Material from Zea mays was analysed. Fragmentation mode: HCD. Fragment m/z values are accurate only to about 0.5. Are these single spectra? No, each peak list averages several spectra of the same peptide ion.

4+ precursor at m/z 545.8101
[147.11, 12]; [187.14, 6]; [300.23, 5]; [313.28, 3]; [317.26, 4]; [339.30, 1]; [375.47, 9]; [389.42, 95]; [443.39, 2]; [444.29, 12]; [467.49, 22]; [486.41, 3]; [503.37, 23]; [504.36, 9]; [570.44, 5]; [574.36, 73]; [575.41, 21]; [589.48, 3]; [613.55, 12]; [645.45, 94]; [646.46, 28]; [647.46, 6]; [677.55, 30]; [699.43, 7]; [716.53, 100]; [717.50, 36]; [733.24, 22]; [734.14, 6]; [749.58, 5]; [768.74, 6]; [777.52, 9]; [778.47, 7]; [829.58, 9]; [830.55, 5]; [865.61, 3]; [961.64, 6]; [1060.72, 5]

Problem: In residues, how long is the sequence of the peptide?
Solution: Residues: 21.

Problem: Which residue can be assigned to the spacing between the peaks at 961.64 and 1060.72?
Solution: The observed gap, 99.08, agrees with the residue mass of valine (V), 99.07.

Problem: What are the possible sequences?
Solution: RTSVPVHALVYGALAAADLQK
Conf.: firm, 99%
Could also be: none found

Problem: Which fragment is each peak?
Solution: [(147.11, "y1"), (317.26, "a3"), (389.42, "b7(2+)"), (444.29, "b4"), (486.41, "y4-NH3"), (503.37, "y4"), (504.36, "y4 M+1"), (574.36, "y5"), (575.41, "y5 M+1"), (645.45, "y6"), (646.46, "y6 M+1"), (699.43, "y7-NH3"), (716.53, "y7"), (717.50, "y7 M+1"), (733.24, "b14(2+)"), (749.58, "a7"), (768.74, "b15(2+)"), (777.52, "b7"), (829.58, "y8"), (961.64, "b9"), (1060.72, "b10")]

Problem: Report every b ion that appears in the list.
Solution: b4, b7, b9, b10, b14 and b15.

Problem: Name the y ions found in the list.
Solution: y1, y4, y5, y6, y7 and y8.

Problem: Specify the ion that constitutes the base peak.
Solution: At m/z 716.53 the ion is y7, which denotes the last 7 residues (AAADLQK), charge 1+.

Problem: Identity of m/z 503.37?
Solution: That peak, m/z 503.37, is y4: the last 4 residues (DLQK), charge 1+.